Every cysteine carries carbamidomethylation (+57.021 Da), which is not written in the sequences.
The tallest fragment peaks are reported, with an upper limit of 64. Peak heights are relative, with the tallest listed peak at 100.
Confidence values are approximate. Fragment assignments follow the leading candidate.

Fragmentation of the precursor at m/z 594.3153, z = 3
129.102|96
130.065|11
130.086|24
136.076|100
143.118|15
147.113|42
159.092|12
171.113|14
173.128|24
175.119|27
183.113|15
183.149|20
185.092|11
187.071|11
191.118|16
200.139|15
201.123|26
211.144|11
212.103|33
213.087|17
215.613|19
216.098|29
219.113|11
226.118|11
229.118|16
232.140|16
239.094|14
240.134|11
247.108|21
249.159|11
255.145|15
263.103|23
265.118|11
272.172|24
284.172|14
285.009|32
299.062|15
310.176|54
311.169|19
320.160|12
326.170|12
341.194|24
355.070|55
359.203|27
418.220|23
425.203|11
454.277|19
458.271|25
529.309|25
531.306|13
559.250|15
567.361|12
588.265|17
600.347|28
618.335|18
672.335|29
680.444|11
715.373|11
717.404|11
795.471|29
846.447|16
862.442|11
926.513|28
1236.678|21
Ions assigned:
147.113 y1
284.172 y2
341.194 y3
454.277 y4
567.361 y5
680.444 y6
795.471 y7
926.513 y8
1236.678 y11
201.123 b2
129.102 y1-H2O
130.086 y1-NH3
183.113 b2-H2O
311.169 b3-H2O
173.128 a2
Candidate peptides:
1. ISQESPNVMDLILGHK (99%)
Modifications: none | Explained intensity: 29% | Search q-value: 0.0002 | Protein match: Carbamoyl phosphate synthase large chain (carB, C7G587) | Protein's organism: Roseburia intestinalis | Precursor neutral mass: 1779.924 Da | Residues the ladder does not order: I1-S2, Q3-S5, P6-V8

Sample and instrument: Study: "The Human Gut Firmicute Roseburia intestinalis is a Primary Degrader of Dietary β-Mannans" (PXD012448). Organism: Roseburia intestinalis L1-82. Sample conditions: strain: L1-82; genome: PRJNA30005; medium: YCFA with 0.5% glucose; time: mid-exponential phase. Protease for the digest: trypsin. Which instrument and fragmentation? Q Exactive and HCD.